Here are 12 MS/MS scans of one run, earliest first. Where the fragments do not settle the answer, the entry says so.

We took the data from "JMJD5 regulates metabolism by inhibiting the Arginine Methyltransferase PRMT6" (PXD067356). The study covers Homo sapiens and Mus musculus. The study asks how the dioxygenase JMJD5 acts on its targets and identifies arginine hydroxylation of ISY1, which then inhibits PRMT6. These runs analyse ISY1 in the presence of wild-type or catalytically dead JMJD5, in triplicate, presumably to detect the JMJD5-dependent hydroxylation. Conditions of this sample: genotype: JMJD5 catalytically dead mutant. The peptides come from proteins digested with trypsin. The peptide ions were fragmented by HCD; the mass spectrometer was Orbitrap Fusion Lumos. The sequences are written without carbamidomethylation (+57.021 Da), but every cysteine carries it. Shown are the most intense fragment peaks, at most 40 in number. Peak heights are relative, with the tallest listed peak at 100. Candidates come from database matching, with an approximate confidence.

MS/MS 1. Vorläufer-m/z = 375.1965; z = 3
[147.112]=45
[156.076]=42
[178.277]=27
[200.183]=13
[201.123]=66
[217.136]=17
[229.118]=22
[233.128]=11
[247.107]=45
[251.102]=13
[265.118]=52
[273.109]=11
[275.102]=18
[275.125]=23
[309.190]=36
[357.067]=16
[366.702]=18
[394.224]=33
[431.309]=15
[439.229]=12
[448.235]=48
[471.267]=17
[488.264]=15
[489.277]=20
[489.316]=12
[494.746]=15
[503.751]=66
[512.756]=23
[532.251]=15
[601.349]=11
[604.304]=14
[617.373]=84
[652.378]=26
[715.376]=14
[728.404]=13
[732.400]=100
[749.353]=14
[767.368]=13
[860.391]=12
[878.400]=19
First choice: VEYDGERKK (99%)
Source protein: Serine/threonine-protein kinase PLK1 (PLK1, P53350)
Annotation:
[147.112]=45 [y1]
[156.076]=42 [unassigned]
[178.277]=27 [unassigned]
[200.183]=13 [unassigned]
[201.123]=66 [a2]
[217.136]=17 [unassigned]
[229.118]=22 [b2]
[233.128]=11 [unassigned]
[247.107]=45 [unassigned]
[251.102]=13 [unassigned]
[265.118]=52 [unassigned]
[273.109]=11 [unassigned]
[275.102]=18 [unassigned]
[275.125]=23 [unassigned]
[309.190]=36 [y5^2+]
[357.067]=16 [unassigned]
[366.702]=18 [y6^2+]
[394.224]=33 [unassigned]
[431.309]=15 [y3]
[439.229]=12 [y7-H2O^2+]
[448.235]=48 [y7^2+]
[471.267]=17 [GERK internal]
[488.264]=15 [unassigned]
[489.277]=20 [unassigned]
[489.316]=12 [unassigned]
[494.746]=15 [unassigned]
[503.751]=66 [y8-H2O^2+]
[512.756]=23 [y8^2+]
[532.251]=15 [unassigned]
[601.349]=11 [unassigned]
[604.304]=14 [unassigned]
[617.373]=84 [y5]
[652.378]=26 [unassigned]
[715.376]=14 [y6-NH3]
[728.404]=13 [unassigned]
[732.400]=100 [y6]
[749.353]=14 [unassigned]
[767.368]=13 [unassigned]
[860.391]=12 [unassigned]
[878.400]=19 [unassigned]

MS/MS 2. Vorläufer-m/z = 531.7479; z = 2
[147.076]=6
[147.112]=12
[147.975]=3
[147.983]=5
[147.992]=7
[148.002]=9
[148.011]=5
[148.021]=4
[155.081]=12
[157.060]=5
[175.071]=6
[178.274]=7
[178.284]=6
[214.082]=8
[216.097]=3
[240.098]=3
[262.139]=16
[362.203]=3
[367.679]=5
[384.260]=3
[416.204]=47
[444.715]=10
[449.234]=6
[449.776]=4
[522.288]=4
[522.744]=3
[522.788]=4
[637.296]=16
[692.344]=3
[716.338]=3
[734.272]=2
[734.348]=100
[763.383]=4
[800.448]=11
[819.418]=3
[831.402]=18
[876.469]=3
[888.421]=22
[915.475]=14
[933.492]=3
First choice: SSGPPGMSSQK (99%)
Source protein: Transcription factor 20 (TCF20, Q9UGU0)
Annotation:
[147.076]=6 [a2]
[147.112]=12 [y1]
[147.975]=3 [unassigned]
[147.983]=5 [unassigned]
[147.992]=7 [unassigned]
[148.002]=9 [unassigned]
[148.011]=5 [unassigned]
[148.021]=4 [unassigned]
[155.081]=12 [GP internal]
[157.060]=5 [b2-H2O]
[175.071]=6 [b2]
[178.274]=7 [unassigned]
[178.284]=6 [unassigned]
[214.082]=8 [b3-H2O]
[216.097]=3 [SQ internal]
[240.098]=3 [unassigned]
[262.139]=16 [unassigned]
[362.203]=3 [y3]
[367.679]=5 [y7^2+]
[384.260]=3 [unassigned]
[416.204]=47 [y8^2+]
[444.715]=10 [y9^2+]
[449.234]=6 [y4]
[449.776]=4 [unassigned]
[522.288]=4 [unassigned]
[522.744]=3 [p-H2O^2+]
[522.788]=4 [unassigned]
[637.296]=16 [y6]
[692.344]=3 [unassigned]
[716.338]=3 [y7-H2O]
[734.272]=2 [unassigned]
[734.348]=100 [y7]
[763.383]=4 [unassigned]
[800.448]=11 [unassigned]
[819.418]=3 [unassigned]
[831.402]=18 [y8]
[876.469]=3 [unassigned]
[888.421]=22 [y9]
[915.475]=14 [unassigned]
[933.492]=3 [unassigned]

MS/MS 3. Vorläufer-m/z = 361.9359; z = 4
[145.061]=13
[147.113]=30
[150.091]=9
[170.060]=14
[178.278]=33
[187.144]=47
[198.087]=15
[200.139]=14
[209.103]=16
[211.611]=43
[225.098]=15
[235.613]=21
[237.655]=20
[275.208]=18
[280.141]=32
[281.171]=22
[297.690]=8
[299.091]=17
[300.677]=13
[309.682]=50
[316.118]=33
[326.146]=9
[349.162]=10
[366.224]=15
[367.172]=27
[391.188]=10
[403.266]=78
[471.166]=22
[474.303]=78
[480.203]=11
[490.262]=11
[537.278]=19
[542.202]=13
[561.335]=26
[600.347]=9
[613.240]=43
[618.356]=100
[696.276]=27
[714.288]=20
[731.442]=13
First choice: AAHSMDTLGSAGAKK (99%)
Source protein: Acyl-CoA dehydrogenase family member 11 (ACAD11, Q709F0)
Annotation:
[145.061]=13 [GS internal]
[147.113]=30 [y1]
[150.091]=9 [unassigned]
[170.060]=14 [unassigned]
[178.278]=33 [unassigned]
[187.144]=47 [unassigned]
[198.087]=15 [unassigned]
[200.139]=14 [AK internal]
[209.103]=16 [AH internal]
[211.611]=43 [unassigned]
[225.098]=15 [HS internal]
[235.613]=21 [unassigned]
[237.655]=20 [y5^2+]
[275.208]=18 [y2]
[280.141]=32 [b3]
[281.171]=22 [y6^2+]
[297.690]=8 [unassigned]
[299.091]=17 [unassigned]
[300.677]=13 [y7-H2O^2+]
[309.682]=50 [y7^2+]
[316.118]=33 [unassigned]
[326.146]=9 [unassigned]
[349.162]=10 [b4-H2O]
[366.224]=15 [y8^2+]
[367.172]=27 [b4]
[391.188]=10 [unassigned]
[403.266]=78 [y4]
[471.166]=22 [HSMD internal]
[474.303]=78 [y5]
[480.203]=11 [b5-H2O]
[490.262]=11 [unassigned]
[537.278]=19 [unassigned]
[542.202]=13 [unassigned]
[561.335]=26 [y6]
[600.347]=9 [y7-H2O]
[613.240]=43 [b6]
[618.356]=100 [y7]
[696.276]=27 [b7-H2O]
[714.288]=20 [b7]
[731.442]=13 [y8]

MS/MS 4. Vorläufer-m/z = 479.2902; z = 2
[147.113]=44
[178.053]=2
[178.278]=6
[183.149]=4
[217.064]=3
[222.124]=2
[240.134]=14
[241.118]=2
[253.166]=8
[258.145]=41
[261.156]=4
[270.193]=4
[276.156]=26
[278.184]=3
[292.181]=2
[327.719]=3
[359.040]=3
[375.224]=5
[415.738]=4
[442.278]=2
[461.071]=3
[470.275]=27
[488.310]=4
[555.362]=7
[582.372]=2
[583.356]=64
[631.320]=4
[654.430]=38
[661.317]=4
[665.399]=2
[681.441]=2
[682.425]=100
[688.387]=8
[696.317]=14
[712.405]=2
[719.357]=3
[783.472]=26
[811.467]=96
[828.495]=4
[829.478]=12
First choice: LRAELVEK (99%)
Annotation:
[147.113]=44 [y1]
[178.053]=2 [unassigned]
[178.278]=6 [unassigned]
[183.149]=4 [unassigned]
[217.064]=3 [unassigned]
[222.124]=2 [unassigned]
[240.134]=14 [unassigned]
[241.118]=2 [unassigned]
[253.166]=8 [b2-NH3]
[258.145]=41 [y2-H2O]
[261.156]=4 [unassigned]
[270.193]=4 [b2]
[276.156]=26 [y2]
[278.184]=3 [unassigned]
[292.181]=2 [b5^2+]
[327.719]=3 [unassigned]
[359.040]=3 [unassigned]
[375.224]=5 [y3]
[415.738]=4 [unassigned]
[442.278]=2 [a4]
[461.071]=3 [unassigned]
[470.275]=27 [b4]
[488.310]=4 [y4]
[555.362]=7 [a5]
[582.372]=2 [unassigned]
[583.356]=64 [b5]
[631.320]=4 [unassigned]
[654.430]=38 [a6]
[661.317]=4 [unassigned]
[665.399]=2 [b6-NH3]
[681.441]=2 [unassigned]
[682.425]=100 [b6]
[688.387]=8 [y6]
[696.317]=14 [unassigned]
[712.405]=2 [unassigned]
[719.357]=3 [unassigned]
[783.472]=26 [a7]
[811.467]=96 [b7]
[828.495]=4 [unassigned]
[829.478]=12 [unassigned]

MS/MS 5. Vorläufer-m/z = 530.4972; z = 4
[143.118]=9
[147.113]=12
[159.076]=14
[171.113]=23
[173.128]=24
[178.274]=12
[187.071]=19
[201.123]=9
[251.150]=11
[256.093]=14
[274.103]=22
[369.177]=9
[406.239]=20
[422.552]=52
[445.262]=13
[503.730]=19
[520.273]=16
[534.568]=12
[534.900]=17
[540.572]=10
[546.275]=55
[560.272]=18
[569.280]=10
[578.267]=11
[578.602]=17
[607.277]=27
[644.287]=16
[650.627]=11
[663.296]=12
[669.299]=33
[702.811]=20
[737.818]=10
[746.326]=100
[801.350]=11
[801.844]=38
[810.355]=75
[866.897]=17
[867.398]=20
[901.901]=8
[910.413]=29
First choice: LGESLQSAERACCHSTGAGK (90%)
Source protein: Kinesin-like protein KIF20A (KIF20A, O95235)
Annotation:
[143.118]=9 [a2]
[147.113]=12 [y1]
[159.076]=14 [SA internal]
[171.113]=23 [b2]
[173.128]=24 [SL-CO internal]
[178.274]=12 [unassigned]
[187.071]=19 [GE internal]
[201.123]=9 [SL internal]
[251.150]=11 [unassigned]
[256.093]=14 [GES-H2O internal]
[274.103]=22 [GES internal]
[369.177]=9 [b4-H2O]
[406.239]=20 [unassigned]
[422.552]=52 [unassigned]
[445.262]=13 [unassigned]
[503.730]=19 [unassigned]
[520.273]=16 [y6]
[534.568]=12 [unassigned]
[534.900]=17 [unassigned]
[540.572]=10 [y15^3+]
[546.275]=55 [unassigned]
[560.272]=18 [unassigned]
[569.280]=10 [unassigned]
[578.267]=11 [y16^3+]
[578.602]=17 [y16^3+ iso1]
[607.277]=27 [y17^3+]
[644.287]=16 [unassigned]
[650.627]=11 [unassigned]
[663.296]=12 [unassigned]
[669.299]=33 [y19^3+]
[702.811]=20 [y13^2+]
[737.818]=10 [y14-NH3^2+]
[746.326]=100 [y14^2+]
[801.350]=11 [y15-H2O^2+]
[801.844]=38 [y15-NH3^2+]
[810.355]=75 [y15^2+]
[866.897]=17 [y16^2+]
[867.398]=20 [y16^2+ iso1]
[901.901]=8 [y17-NH3^2+]
[910.413]=29 [y17^2+]

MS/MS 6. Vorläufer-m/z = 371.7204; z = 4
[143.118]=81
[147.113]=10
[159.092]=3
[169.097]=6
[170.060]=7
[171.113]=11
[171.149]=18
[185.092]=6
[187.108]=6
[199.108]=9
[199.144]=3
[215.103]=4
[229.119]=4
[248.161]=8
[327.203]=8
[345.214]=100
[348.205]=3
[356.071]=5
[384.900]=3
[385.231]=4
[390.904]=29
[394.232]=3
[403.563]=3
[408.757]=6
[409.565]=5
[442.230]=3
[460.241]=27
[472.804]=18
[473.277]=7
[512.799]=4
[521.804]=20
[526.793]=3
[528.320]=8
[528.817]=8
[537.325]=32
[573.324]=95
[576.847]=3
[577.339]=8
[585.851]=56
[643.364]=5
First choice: VVDPETGRTRLIK (90%)
Annotation:
[143.118]=81 [unassigned]
[147.113]=10 [y1]
[159.092]=3 [unassigned]
[169.097]=6 [unassigned]
[170.060]=7 [unassigned]
[171.113]=11 [unassigned]
[171.149]=18 [a2]
[185.092]=6 [unassigned]
[187.108]=6 [unassigned]
[199.108]=9 [unassigned]
[199.144]=3 [b2]
[215.103]=4 [unassigned]
[229.119]=4 [unassigned]
[248.161]=8 [unassigned]
[327.203]=8 [unassigned]
[345.214]=100 [unassigned]
[348.205]=3 [unassigned]
[356.071]=5 [unassigned]
[384.900]=3 [unassigned]
[385.231]=4 [unassigned]
[390.904]=29 [y10^3+]
[394.232]=3 [unassigned]
[403.563]=3 [unassigned]
[408.757]=6 [unassigned]
[409.565]=5 [unassigned]
[442.230]=3 [unassigned]
[460.241]=27 [unassigned]
[472.804]=18 [y8^2+]
[473.277]=7 [unassigned]
[512.799]=4 [unassigned]
[521.804]=20 [unassigned]
[526.793]=3 [unassigned]
[528.320]=8 [y9-H2O^2+]
[528.817]=8 [y9-NH3^2+]
[537.325]=32 [y9^2+]
[573.324]=95 [unassigned]
[576.847]=3 [y10-H2O^2+]
[577.339]=8 [y10-NH3^2+]
[585.851]=56 [y10^2+]
[643.364]=5 [y11^2+]

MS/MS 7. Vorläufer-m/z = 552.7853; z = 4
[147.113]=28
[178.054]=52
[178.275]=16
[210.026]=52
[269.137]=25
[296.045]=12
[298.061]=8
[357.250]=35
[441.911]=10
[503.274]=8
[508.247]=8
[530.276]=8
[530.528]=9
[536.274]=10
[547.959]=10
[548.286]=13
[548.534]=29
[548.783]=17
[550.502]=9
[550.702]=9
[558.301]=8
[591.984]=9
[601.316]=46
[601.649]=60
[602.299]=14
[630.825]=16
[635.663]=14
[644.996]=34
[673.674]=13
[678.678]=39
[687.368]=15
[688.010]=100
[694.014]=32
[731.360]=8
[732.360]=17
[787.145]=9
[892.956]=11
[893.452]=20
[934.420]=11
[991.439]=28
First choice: ATQRQERFADRSLLEMEK (90%)
Source protein: Protein phosphatase 1 regulatory subunit 12A (PPP1R12A, O14974)
Annotation:
[147.113]=28 [y1]
[178.054]=52 [unassigned]
[178.275]=16 [unassigned]
[210.026]=52 [unassigned]
[269.137]=25 [unassigned]
[296.045]=12 [unassigned]
[298.061]=8 [unassigned]
[357.250]=35 [unassigned]
[441.911]=10 [unassigned]
[503.274]=8 [y8^2+]
[508.247]=8 [unassigned]
[530.276]=8 [unassigned]
[530.528]=9 [unassigned]
[536.274]=10 [b9-NH3^2+]
[547.959]=10 [unassigned]
[548.286]=13 [p-H2O^4+]
[548.534]=29 [p-NH3^4+]
[548.783]=17 [p-NH3^4+ iso1]
[550.502]=9 [unassigned]
[550.702]=9 [unassigned]
[558.301]=8 [b14^3+]
[591.984]=9 [unassigned]
[601.316]=46 [b15^3+]
[601.649]=60 [b15^3+ iso1]
[602.299]=14 [b10^2+]
[630.825]=16 [unassigned]
[635.663]=14 [unassigned]
[644.996]=34 [b16^3+]
[673.674]=13 [unassigned]
[678.678]=39 [unassigned]
[687.368]=15 [unassigned]
[688.010]=100 [b17^3+]
[694.014]=32 [unassigned]
[731.360]=8 [unassigned]
[732.360]=17 [unassigned]
[787.145]=9 [unassigned]
[892.956]=11 [b15-NH3^2+]
[893.452]=20 [b15-NH3^2+ iso1]
[934.420]=11 [unassigned]
[991.439]=28 [unassigned]

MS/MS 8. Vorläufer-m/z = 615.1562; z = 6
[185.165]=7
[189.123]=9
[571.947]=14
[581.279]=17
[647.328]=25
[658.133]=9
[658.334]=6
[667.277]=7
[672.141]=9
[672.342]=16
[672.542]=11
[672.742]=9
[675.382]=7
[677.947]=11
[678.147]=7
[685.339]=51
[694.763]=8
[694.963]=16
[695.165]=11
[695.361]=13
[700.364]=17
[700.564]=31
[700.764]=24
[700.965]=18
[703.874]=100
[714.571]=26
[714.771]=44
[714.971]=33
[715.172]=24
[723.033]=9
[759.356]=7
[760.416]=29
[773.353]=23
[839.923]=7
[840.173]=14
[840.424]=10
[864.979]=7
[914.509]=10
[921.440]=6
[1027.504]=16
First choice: VLHDAQQQCRDGHPVVVNILIGRTDFRDGSIAV (60%)
Annotation:
[185.165]=7 [a2]
[189.123]=9 [y2]
[571.947]=14 [unassigned]
[581.279]=17 [b15^3+]
[647.328]=25 [y12^2+]
[658.133]=9 [unassigned]
[658.334]=6 [unassigned]
[667.277]=7 [unassigned]
[672.141]=9 [unassigned]
[672.342]=16 [unassigned]
[672.542]=11 [unassigned]
[672.742]=9 [unassigned]
[675.382]=7 [unassigned]
[677.947]=11 [unassigned]
[678.147]=7 [unassigned]
[685.339]=51 [b18^3+]
[694.763]=8 [unassigned]
[694.963]=16 [unassigned]
[695.165]=11 [unassigned]
[695.361]=13 [y13-NH3^2+]
[700.364]=17 [y7-NH3]
[700.564]=31 [unassigned]
[700.764]=24 [unassigned]
[700.965]=18 [unassigned]
[703.874]=100 [y13^2+]
[714.571]=26 [unassigned]
[714.771]=44 [unassigned]
[714.971]=33 [unassigned]
[715.172]=24 [unassigned]
[723.033]=9 [b19^3+]
[759.356]=7 [unassigned]
[760.416]=29 [y14^2+]
[773.353]=23 [b13^2+]
[839.923]=7 [unassigned]
[840.173]=14 [unassigned]
[840.424]=10 [unassigned]
[864.979]=7 [y16-H2O^2+]
[914.509]=10 [y17-H2O^2+]
[921.440]=6 [unassigned]
[1027.504]=16 [b18^2+]

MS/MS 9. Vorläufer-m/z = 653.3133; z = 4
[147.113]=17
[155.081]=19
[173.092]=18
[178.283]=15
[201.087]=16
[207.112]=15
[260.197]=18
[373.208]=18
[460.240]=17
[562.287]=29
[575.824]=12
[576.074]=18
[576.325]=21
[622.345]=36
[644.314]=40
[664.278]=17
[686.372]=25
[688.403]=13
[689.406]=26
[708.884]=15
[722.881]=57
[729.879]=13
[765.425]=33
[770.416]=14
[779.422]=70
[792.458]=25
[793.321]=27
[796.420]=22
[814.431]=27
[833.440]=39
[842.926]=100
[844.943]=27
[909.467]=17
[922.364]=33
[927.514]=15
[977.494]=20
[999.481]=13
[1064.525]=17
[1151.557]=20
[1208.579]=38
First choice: EIEDLLRRGAYGAIMEEEDEGSK (90%)
Annotation:
[147.113]=17 [y1]
[155.081]=19 [unassigned]
[173.092]=18 [unassigned]
[178.283]=15 [unassigned]
[201.087]=16 [unassigned]
[207.112]=15 [unassigned]
[260.197]=18 [unassigned]
[373.208]=18 [unassigned]
[460.240]=17 [unassigned]
[562.287]=29 [unassigned]
[575.824]=12 [unassigned]
[576.074]=18 [unassigned]
[576.325]=21 [unassigned]
[622.345]=36 [unassigned]
[644.314]=40 [unassigned]
[664.278]=17 [y6]
[686.372]=25 [unassigned]
[688.403]=13 [unassigned]
[689.406]=26 [unassigned]
[708.884]=15 [unassigned]
[722.881]=57 [b13^2+]
[729.879]=13 [unassigned]
[765.425]=33 [unassigned]
[770.416]=14 [b14-H2O^2+]
[779.422]=70 [b14^2+]
[792.458]=25 [unassigned]
[793.321]=27 [y7]
[796.420]=22 [unassigned]
[814.431]=27 [unassigned]
[833.440]=39 [unassigned]
[842.926]=100 [unassigned]
[844.943]=27 [b15^2+]
[909.467]=17 [b16^2+]
[922.364]=33 [y8]
[927.514]=15 [unassigned]
[977.494]=20 [unassigned]
[999.481]=13 [unassigned]
[1064.525]=17 [unassigned]
[1151.557]=20 [unassigned]
[1208.579]=38 [unassigned]

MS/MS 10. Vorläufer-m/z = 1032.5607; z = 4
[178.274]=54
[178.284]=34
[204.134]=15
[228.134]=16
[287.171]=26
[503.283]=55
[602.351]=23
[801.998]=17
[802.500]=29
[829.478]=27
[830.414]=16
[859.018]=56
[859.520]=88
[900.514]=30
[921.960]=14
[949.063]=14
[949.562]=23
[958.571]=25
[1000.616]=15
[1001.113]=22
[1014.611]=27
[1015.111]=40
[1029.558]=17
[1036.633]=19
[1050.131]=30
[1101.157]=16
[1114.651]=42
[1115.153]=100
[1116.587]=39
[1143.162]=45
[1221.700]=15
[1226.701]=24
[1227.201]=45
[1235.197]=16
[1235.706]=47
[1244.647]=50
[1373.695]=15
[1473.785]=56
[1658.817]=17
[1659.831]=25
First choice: (ac)-MLARRKPVLPALTINPTIAEGPSPTSEGASEANLVDLQK (85%)
Annotation:
[178.274]=54 [unassigned]
[178.284]=34 [unassigned]
[204.134]=15 [unassigned]
[228.134]=16 [IN internal]
[287.171]=26 [unassigned]
[503.283]=55 [y4]
[602.351]=23 [y5]
[801.998]=17 [b14^2+]
[802.500]=29 [b14^2+ iso1]
[829.478]=27 [y7]
[830.414]=16 [unassigned]
[859.018]=56 [b15^2+]
[859.520]=88 [b15^2+ iso1]
[900.514]=30 [y8]
[921.960]=14 [y18^2+]
[949.063]=14 [b17-H2O^2+]
[949.562]=23 [b17-NH3^2+]
[958.571]=25 [unassigned]
[1000.616]=15 [unassigned]
[1001.113]=22 [unassigned]
[1014.611]=27 [b18^2+]
[1015.111]=40 [b18^2+ iso1]
[1029.558]=17 [y9]
[1036.633]=19 [unassigned]
[1050.131]=30 [b19^2+]
[1101.157]=16 [unassigned]
[1114.651]=42 [b20^2+]
[1115.153]=100 [b20^2+ iso1]
[1116.587]=39 [y10]
[1143.162]=45 [b21^2+]
[1221.700]=15 [unassigned]
[1226.701]=24 [b23-NH3^2+]
[1227.201]=45 [b23-NH3^2+ iso1]
[1235.197]=16 [b23^2+]
[1235.706]=47 [unassigned]
[1244.647]=50 [y12]
[1373.695]=15 [y13]
[1473.785]=56 [unassigned]
[1658.817]=17 [y16]
[1659.831]=25 [y16 iso1]

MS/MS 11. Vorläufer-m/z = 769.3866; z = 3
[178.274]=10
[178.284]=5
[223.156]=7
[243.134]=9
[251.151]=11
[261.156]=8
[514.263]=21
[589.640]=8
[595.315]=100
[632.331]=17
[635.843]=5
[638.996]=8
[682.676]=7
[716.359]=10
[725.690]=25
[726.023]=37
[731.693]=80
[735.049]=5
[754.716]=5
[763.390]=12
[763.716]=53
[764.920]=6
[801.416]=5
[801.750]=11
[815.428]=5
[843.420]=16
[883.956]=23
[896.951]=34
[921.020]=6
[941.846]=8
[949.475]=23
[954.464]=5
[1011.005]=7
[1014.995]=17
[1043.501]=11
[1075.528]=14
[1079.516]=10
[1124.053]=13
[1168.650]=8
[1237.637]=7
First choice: RELDSIEAELTRRVDMMEL (90%)
Source protein: HAUS augmin-like complex subunit 1 (HAUS1, Q96CS2)
Annotation:
[178.274]=10 [unassigned]
[178.284]=5 [unassigned]
[223.156]=7 [unassigned]
[243.134]=9 [y2-H2O]
[251.151]=11 [unassigned]
[261.156]=8 [unassigned]
[514.263]=21 [b4]
[589.640]=8 [unassigned]
[595.315]=100 [unassigned]
[632.331]=17 [y10^2+]
[635.843]=5 [unassigned]
[638.996]=8 [unassigned]
[682.676]=7 [unassigned]
[716.359]=10 [unassigned]
[725.690]=25 [unassigned]
[726.023]=37 [unassigned]
[731.693]=80 [unassigned]
[735.049]=5 [unassigned]
[754.716]=5 [unassigned]
[763.390]=12 [p-H2O^3+]
[763.716]=53 [p-NH3^3+]
[764.920]=6 [unassigned]
[801.416]=5 [unassigned]
[801.750]=11 [unassigned]
[815.428]=5 [a7]
[843.420]=16 [b7]
[883.956]=23 [b15-NH3^2+]
[896.951]=34 [y15^2+]
[921.020]=6 [unassigned]
[941.846]=8 [unassigned]
[949.475]=23 [b16-NH3^2+]
[954.464]=5 [y16^2+]
[1011.005]=7 [y17^2+]
[1014.995]=17 [b17-NH3^2+]
[1043.501]=11 [b9]
[1075.528]=14 [y18^2+]
[1079.516]=10 [b18-NH3^2+]
[1124.053]=13 [unassigned]
[1168.650]=8 [unassigned]
[1237.637]=7 [unassigned]

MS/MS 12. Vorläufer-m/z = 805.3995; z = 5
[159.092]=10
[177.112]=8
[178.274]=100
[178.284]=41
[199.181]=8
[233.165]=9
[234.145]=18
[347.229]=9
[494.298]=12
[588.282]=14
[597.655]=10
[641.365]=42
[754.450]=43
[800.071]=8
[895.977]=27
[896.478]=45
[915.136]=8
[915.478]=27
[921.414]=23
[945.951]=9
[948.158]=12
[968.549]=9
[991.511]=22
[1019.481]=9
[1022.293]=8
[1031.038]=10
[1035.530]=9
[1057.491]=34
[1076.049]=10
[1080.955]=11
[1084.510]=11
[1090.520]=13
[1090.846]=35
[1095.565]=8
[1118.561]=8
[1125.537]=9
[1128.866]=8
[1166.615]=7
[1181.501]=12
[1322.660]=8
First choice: KAEQMFGEMEVWNAISERDRLEIYEDVLFFLSK (90%)
Annotation:
[159.092]=10 [imm. W]
[177.112]=8 [unassigned]
[178.274]=100 [unassigned]
[178.284]=41 [unassigned]
[199.181]=8 [unassigned]
[233.165]=9 [unassigned]
[234.145]=18 [y2]
[347.229]=9 [y3]
[494.298]=12 [y4]
[588.282]=14 [b5]
[597.655]=10 [unassigned]
[641.365]=42 [y5]
[754.450]=43 [y6]
[800.071]=8 [unassigned]
[895.977]=27 [unassigned]
[896.478]=45 [unassigned]
[915.136]=8 [y22^3+]
[915.478]=27 [unassigned]
[921.414]=23 [b8]
[945.951]=9 [unassigned]
[948.158]=12 [y23^3+]
[968.549]=9 [y8]
[991.511]=22 [unassigned]
[1019.481]=9 [unassigned]
[1022.293]=8 [unassigned]
[1031.038]=10 [unassigned]
[1035.530]=9 [unassigned]
[1057.491]=34 [b26^3+]
[1076.049]=10 [unassigned]
[1080.955]=11 [unassigned]
[1084.510]=11 [unassigned]
[1090.520]=13 [b27^3+]
[1090.846]=35 [b27^3+ iso1]
[1095.565]=8 [unassigned]
[1118.561]=8 [unassigned]
[1125.537]=9 [unassigned]
[1128.866]=8 [unassigned]
[1166.615]=7 [unassigned]
[1181.501]=12 [b10]
[1322.660]=8 [unassigned]